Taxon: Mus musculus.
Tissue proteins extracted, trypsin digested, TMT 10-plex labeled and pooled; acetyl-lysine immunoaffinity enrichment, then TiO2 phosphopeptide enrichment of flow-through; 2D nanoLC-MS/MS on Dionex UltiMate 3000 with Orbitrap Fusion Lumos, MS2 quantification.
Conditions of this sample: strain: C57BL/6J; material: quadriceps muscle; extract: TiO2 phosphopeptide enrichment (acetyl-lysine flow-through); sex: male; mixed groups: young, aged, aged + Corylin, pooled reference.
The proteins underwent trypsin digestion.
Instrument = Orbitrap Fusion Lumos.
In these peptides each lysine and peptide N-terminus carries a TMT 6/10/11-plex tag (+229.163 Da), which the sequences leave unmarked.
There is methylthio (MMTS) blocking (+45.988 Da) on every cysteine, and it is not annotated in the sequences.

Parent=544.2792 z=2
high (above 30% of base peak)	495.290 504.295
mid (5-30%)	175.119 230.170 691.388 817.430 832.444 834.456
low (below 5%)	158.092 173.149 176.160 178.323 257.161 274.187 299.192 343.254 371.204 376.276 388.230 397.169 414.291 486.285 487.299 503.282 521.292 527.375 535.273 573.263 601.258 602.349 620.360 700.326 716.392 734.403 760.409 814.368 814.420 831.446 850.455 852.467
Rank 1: S(+79.97)GFVNVR (confidence 0.99)
PTMs: phosphorylation on S1
Elemental formula: C42[13C]4H76N12[15N]O15P
Mass error: +1.1 ppm
Explained intensity: 41%
Bond coverage: 5 of 6
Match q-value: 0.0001
Protein match: Titin (Ttn, A2ASS6)
Location: 22646-22652
Protein's organism: Mus musculus
Precursor neutral mass: 1086.544 Da
Stretches of unproven order: G2-F3
Explained peaks:
495.290	precursor-H3PO4²⁺
230.170	whole tag
175.119	y1
691.388	y6
814.368	b5
716.392	b5-H3PO4
535.273	precursor-H2O²⁺
601.258	b3
700.326	b4
397.169	b1
487.299	y4
274.187	y2
602.349	b4-H3PO4
503.282	b3-H3PO4
371.204	y3-NH3
388.230	y3
257.161	y2-NH3
573.263	a3
158.092	y1-NH3